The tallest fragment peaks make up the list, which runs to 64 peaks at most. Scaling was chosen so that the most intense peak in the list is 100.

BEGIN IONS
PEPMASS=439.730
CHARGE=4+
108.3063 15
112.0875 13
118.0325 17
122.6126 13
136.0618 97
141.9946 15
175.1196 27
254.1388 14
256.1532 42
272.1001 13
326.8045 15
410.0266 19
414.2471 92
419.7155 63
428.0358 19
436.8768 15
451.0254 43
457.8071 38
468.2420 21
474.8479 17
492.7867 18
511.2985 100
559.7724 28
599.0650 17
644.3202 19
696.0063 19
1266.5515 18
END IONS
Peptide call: unknown

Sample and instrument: The sample material stems from Homo sapiens. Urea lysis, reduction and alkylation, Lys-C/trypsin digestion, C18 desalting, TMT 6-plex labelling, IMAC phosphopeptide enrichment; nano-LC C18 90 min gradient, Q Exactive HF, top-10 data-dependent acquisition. Recorded for this sample: material: cultured cells (cell line). The experiment used Q Exactive HF as its mass spectrometer.